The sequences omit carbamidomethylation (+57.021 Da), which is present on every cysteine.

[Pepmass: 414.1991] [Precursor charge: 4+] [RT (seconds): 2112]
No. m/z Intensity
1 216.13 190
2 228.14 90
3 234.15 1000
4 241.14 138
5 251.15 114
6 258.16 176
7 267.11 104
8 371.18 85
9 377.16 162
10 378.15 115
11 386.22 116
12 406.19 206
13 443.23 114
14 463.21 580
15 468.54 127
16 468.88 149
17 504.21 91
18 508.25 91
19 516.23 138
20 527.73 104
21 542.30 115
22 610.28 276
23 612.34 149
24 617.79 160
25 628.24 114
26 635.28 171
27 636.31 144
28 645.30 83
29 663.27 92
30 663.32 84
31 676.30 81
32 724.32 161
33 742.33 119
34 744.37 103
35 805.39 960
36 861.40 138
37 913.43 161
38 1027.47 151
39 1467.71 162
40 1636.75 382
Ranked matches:
- WVQEHIHNFGGDSK	99%
Modified residues: none
Monoisotopic mass: 1652.7696 Da
Error: -1.4 ppm
Fragment assignments: 234.15 is y(2), 463.21 is y(5), 610.28 is y(6), 406.19 is y(4), 216.13 is y(2)-H2O, 258.16 is a(2), 1467.71 is y(13), 724.32 is y(7), 913.43 is b(7)-NH3, 1027.47 is b(8)-NH3, 861.40 is y(8), 386.22 is a(3), 267.11 is internal-EH, 508.25 is internal-QEHI, 228.14 is internal-VQ, 371.18 is y(10) 3+, 676.30 is y(12)-NH3 2+

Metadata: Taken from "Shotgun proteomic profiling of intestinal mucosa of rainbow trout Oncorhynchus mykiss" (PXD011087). The sample was sourced from Oncorhynchus mykiss. Experimental condition: material: posterior intestinal mucosa; treatment: Yersinia ruckeri biotype 2 (A7959-11) bath exposure; time: 3 days post exposure; extract: FASP tryptic digest. The digestion used trypsin. The instrument in this experiment was TripleTOF 5600.